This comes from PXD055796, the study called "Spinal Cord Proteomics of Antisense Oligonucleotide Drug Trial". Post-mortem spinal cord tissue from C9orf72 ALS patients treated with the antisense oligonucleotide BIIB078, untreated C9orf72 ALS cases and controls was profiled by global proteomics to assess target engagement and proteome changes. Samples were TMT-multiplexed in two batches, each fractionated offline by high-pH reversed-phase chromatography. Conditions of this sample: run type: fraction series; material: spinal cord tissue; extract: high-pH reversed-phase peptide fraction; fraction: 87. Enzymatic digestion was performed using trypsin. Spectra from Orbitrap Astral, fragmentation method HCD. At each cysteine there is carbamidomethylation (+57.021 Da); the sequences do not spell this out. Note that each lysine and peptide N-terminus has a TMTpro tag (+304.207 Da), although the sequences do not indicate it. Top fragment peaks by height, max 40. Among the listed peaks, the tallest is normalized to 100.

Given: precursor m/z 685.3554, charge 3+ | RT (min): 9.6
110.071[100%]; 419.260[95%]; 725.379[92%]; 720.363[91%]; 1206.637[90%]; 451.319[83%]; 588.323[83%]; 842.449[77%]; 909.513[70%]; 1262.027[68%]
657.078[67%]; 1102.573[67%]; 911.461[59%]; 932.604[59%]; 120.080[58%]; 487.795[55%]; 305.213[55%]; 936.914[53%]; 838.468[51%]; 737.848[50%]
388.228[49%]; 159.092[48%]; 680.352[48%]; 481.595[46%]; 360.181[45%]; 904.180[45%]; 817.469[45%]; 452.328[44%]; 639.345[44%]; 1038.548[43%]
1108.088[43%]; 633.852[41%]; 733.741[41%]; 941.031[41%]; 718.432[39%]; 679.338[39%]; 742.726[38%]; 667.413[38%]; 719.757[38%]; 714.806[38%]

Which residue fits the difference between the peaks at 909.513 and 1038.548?
The spacing of 129.035 matches glutamate (E), whose residue mass is 129.043.

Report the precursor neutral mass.
2053.044 Da, i.e. (m/z − 1.00728) × 3.

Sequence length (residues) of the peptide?
Peptide length = 14 residues.

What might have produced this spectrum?
NWDQPAEAIHNWIR
Match confidence: 99%
Not ruled out: none

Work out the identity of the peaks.
y4 = 588.323; y5 = 725.379; y6 = 838.468; y7 = 909.513; y8 = 1038.548; y10 = 1206.637; b1 = 419.260; b3 = 720.363; imm. H = 110.071; imm. W = 159.092; intact tag = 305.213

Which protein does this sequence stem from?
Cytosolic 10-formyltetrahydrofolate dehydrogenase (ALDH1L1, O75891), residues 212 to 225.

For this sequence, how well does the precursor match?
With a calculated m/z of 685.3558, the error comes to -0.5 ppm.